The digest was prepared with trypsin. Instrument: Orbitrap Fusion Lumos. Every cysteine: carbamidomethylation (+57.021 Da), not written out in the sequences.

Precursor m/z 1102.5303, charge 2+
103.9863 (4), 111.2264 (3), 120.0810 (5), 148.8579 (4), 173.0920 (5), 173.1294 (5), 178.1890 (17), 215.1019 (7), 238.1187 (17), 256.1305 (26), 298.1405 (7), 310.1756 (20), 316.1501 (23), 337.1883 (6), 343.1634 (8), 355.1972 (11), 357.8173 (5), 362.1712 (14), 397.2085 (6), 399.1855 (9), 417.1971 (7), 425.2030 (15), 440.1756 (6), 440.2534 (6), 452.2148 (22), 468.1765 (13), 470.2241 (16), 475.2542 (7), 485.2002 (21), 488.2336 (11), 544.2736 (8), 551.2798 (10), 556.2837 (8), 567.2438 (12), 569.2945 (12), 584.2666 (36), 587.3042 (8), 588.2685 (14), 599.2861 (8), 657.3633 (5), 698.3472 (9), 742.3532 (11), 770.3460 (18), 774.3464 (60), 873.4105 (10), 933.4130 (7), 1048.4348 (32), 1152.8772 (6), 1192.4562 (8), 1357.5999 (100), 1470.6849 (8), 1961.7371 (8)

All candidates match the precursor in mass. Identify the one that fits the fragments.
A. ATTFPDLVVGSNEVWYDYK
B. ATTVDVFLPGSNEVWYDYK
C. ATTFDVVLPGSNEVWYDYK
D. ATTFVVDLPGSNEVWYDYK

B
Compare the matched b and y ions: 6 for A, 10 for B, 8 for C and 8 for D.

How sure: firm, 99%
Peaks accounted for: Imm-F (120.08); b2 (173.09); internal VD (215.10); b3-H2O (256.13); internal TVD-H2O (298.14); y2 (310.18); internal TVD (316.15); internal NEV (343.16); b4-H2O (355.20); internal DVF (362.17); internal TTVD (417.20); y3 (425.20); b5-H2O (470.22); internal DVFL (475.25); internal PGSNE (485.20); b5 (488.23); b6-H2O (569.29); internal PGSNEV (584.27); b6 (587.30); y4 (588.27); y5 (774.35); y6 (873.41); y11 (1357.60); y12 (1470.68)